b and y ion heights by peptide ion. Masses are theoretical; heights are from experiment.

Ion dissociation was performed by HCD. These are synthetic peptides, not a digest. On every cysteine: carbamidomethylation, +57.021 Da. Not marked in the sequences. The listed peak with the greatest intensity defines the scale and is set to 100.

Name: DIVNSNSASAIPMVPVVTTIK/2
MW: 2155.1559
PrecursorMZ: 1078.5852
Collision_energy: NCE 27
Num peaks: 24
147.1128 1 y1+
229.1183 4 b2+
328.1867 4 b3+
361.2445 2 y3+
442.2296 3 b4+
462.2922 6 y4+
529.2617 3 b5+
561.3607 2 y5+
730.3366 5 b7+
757.4818 26 y7+
801.3737 4 b8+
856.5502 3 y8+
888.4058 2 b9+
959.4429 7 b10+
1072.5270 8 b11+
1084.6434 100 y10+
1197.7275 14 y11+
1268.7646 7 y12+
1355.7966 12 y13+
1399.6886 2 b14+
1426.8337 6 y14+
1513.8658 4 y15+
1627.9088 1 y16+
1714.9408 1 y17+

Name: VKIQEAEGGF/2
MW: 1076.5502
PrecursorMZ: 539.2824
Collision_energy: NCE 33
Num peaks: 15
166.0863 100 y1+
223.1077 35 y2+
228.1707 11 b2+
280.1292 12 y3+
341.2547 6 b3+
409.1718 4 y4+
469.3133 4 b4+
480.2089 3 y5+
598.3559 5 b5+
609.2515 1 y6+
669.3930 5 b6+
798.4356 5 b7+
855.4570 4 b8+
912.4785 8 b9+
978.4891 2 y9+

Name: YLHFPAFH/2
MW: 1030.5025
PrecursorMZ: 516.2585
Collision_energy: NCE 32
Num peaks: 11
156.0768 100 y1+
303.1452 21 y2+
374.1823 6 y3+
378.1848 50 y6++
414.2136 49 b3+
434.7269 9 y7++
471.2350 70 y4+
561.2820 10 b4+
618.3035 36 y5+
755.3624 13 y6+
876.4403 7 b7+

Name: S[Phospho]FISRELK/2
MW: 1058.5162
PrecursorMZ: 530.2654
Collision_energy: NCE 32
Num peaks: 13
147.1128 35 y1+
260.1969 47 y2+
315.0740 5 b2+
373.2320 24 y6++
389.2395 2 y3+
428.1581 3 b3+
446.7662 27 y7++
545.3406 6 y4+
632.3726 100 y5+
745.4567 60 y6+
800.3339 9 b6+
892.5251 10 y7+
913.4179 5 b7+

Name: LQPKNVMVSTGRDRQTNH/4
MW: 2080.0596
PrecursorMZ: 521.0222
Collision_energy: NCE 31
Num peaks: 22
156.0768 28 y1+
242.1499 33 b2+
328.1672 1 y5++
391.1903 2 y10+++
424.2131 2 y11+++
467.8932 3 y12+++
500.9160 2 y13+++
538.9304 2 y14+++
542.7657 2 y9++
581.3406 2 b5+
581.6287 16 y15+++
586.2818 22 y10++
613.9796 100 y16+++
635.8160 26 y11++
642.6707 2 b17+++
655.3270 3 y5+
680.4090 4 b6+
701.3362 20 y12++
750.8704 12 y13++
807.8919 50 y14++
811.4495 2 b7+
871.9394 9 y15++